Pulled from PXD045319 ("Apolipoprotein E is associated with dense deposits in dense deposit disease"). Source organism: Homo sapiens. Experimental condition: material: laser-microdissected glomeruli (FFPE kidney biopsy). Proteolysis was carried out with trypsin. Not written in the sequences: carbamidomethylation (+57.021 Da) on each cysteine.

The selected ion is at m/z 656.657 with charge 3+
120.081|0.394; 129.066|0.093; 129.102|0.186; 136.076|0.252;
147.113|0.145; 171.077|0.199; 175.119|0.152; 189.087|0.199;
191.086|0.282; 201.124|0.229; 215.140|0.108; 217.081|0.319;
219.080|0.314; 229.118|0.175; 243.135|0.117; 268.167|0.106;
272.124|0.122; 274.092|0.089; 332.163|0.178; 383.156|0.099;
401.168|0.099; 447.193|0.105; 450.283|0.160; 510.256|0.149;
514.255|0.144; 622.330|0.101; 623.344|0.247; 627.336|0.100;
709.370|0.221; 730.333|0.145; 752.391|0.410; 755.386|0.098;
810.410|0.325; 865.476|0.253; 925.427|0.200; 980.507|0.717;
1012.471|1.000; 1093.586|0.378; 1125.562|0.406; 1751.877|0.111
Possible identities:
1) TDLEK(+27.99)DIISDTSGDFRK, 90%
Molecular formula: C83H134N22O33
Intensity explained: 56%
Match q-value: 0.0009
Residues the ladder does not order: T1-D2, L3-E4, K5-D6, G13-D14, F15-R16
Peak annotations: {"imm(F)": 120.081, "y1-H2O": 129.102, "y1": 147.113, "a2": 189.087, "internal IS": 201.124, "internal LE-CO": 215.140, "b2": 217.081, "internal DL": 229.118, "internal LE": 243.135, "internal K(+27.99)D": 272.124, "internal EK(+27.99)D-H2O": 383.156, "internal EK(+27.99)D": 401.168, "y3": 450.283, "internal DLEK(+27.99)": 514.255, "y5": 622.330, "y6": 709.370, "b6": 730.333, "y13++": 755.386, "y7": 810.410, "y8": 925.427, "y9": 1012.471, "y10": 1125.562, "y15": 1751.877}